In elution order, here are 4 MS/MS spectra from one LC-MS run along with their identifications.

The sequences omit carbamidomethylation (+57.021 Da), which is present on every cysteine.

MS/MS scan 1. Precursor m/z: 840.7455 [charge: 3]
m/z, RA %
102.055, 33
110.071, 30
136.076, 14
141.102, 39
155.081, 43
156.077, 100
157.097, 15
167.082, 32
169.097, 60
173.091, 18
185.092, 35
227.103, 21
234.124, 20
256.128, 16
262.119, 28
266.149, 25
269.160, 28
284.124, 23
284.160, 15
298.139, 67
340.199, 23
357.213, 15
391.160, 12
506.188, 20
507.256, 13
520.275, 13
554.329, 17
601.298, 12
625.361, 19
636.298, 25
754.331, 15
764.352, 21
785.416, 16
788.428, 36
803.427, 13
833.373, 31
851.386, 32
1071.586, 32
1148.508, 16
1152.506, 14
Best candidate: ATEPPPSQEGASPAEPSVYATLAIH
Estimated confidence: 0.90
Alternative assignments: nothing close
Protein's organism: Homo sapiens
Measured neutral mass: 2519.215 Da
Peaks accounted for: 156.077 y1; 298.139 int PAE; 155.081 b2-H2O; 788.428 y7; 102.055 imm. E; 1071.586 y10; 110.071 imm. H; 269.160 y2; 266.149 int PSV-H2O; 636.298 int PPPSQE; 340.199 y3; 284.124 b3-H2O; 625.361 y6; 173.091 b2; 554.329 y5; 256.128 int ASP; 284.160 int PSV; 357.213 int ATLA; 1152.506 b12; 136.076 imm. Y; 507.256 int PPPSQ

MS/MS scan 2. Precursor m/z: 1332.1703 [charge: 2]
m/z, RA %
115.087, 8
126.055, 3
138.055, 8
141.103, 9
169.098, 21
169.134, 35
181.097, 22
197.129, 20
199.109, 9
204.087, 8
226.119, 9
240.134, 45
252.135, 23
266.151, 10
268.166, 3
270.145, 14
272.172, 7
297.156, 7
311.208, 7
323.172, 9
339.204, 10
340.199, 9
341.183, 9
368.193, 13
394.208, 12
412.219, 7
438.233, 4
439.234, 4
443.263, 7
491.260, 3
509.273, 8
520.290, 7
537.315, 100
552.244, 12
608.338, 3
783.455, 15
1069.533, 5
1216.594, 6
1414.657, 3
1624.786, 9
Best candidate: AAPVPTAPAAGAPLM[+15.9949]DFGNDFVPPAPR
Estimated confidence: 0.90
Alternative assignments: nothing close
Protein's organism: Homo sapiens
Measured neutral mass: 2662.326 Da
Peaks accounted for: 537.315 y5; 240.134 b3; 252.135 int PTA-H2O; 783.455 y7; 270.145 int PTA; 368.193 int PAAGA; 266.151 int PPA; 339.204 b4; 341.183 int TAPA; 226.119 int GAP; 115.087 a2; 509.273 int PTAPAA; 297.156 int PAAG; 272.172 y2; 311.208 a4; 520.290 y5-NH3; 1216.594 y11; 1069.533 y10; 438.233 int PTAPA; 268.166 int APV; 608.338 b7

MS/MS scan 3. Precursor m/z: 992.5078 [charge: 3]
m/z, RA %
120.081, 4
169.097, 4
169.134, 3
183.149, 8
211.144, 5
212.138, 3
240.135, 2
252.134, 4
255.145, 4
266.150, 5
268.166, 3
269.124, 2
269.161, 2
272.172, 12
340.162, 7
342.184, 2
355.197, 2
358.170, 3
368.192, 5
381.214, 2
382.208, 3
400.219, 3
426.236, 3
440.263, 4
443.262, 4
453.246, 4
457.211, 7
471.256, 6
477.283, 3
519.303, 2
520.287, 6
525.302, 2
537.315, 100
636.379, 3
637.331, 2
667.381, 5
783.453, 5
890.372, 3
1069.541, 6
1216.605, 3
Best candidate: AGLSAAPVPTAPAAGAPLMDFGNDFVPPAPR
Estimated confidence: 0.90
Alternative assignments: nothing close
Protein's organism: Homo sapiens
Measured neutral mass: 2974.502 Da
Peaks accounted for: 537.315 y5; 272.172 y2; 183.149 int PL-CO; 457.211 int PLMD; 520.287 y5-NH3; 1069.541 y10; 471.256 b6; 211.144 int PL; 266.150 int PPA; 783.453 y7; 368.192 int PAAGA; 667.381 b8; 453.246 b6-H2O; 440.263 y4; 169.097 int AP; 255.145 y2-NH3; 443.262 a6; 120.081 imm. F; 1216.605 y11; 636.379 y6; 400.219 b5; 382.208 b5-H2O; 268.166 int APV; 269.161 y5++; 240.135 int AAP; 342.184 int PLM

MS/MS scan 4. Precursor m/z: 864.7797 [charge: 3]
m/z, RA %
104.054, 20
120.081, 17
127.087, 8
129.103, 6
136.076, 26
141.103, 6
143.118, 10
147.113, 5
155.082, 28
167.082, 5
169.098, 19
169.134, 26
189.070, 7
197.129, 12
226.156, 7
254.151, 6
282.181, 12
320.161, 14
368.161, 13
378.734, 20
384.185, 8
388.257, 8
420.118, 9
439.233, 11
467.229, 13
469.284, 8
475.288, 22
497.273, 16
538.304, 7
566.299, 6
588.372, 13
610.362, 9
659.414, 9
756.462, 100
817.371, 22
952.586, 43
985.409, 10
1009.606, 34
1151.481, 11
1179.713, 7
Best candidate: VGYFVSGCDPSIMGIGPVPAISGALK
Estimated confidence: 0.99
Alternative assignments: nothing close
Protein's organism: Homo sapiens
Measured neutral mass: 2591.317 Da
Peaks accounted for: 756.462 y8; 952.586 y10; 1009.606 y11; 155.082 int GP; 136.076 imm. Y; 169.134 int PV-CO; 475.288 y5; 378.734 y8++; 104.054 imm. M; 169.098 int PA; 120.081 imm. F; 497.273 int PAISGA; 320.161 b3; 368.161 int GYF; 588.372 y6; 467.229 b4; 282.181 int PAI; 197.129 int PV; 439.233 a4; 1151.481 b11-H2O; 985.409 b9; 420.118 int SGCD; 659.414 y7; 388.257 y4; 127.087 int GP-CO; 1179.713 y13; 189.070 int MG; 538.304 a5; 141.103 int PA-CO; 566.299 b5; 129.103 a2; 254.151 int GPV; 147.113 y1

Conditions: The sample was taken from Homo sapiens. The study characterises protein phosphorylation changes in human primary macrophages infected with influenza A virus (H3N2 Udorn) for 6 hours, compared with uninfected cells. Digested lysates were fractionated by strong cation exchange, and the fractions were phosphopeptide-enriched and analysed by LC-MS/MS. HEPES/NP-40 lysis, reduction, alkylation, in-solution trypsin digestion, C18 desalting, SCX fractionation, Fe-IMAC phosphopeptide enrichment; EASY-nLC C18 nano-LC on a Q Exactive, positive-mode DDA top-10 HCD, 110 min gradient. Sample conditions: material: primary macrophages; treatment: influenza A virus infection (H3N2 Udorn); time: 6 h; extract: phosphopeptide enrichment (iron affinity); method: Q Exactive positive DDA top10 HCD, 110 min gradient. The experiment used HCD for fragmentation.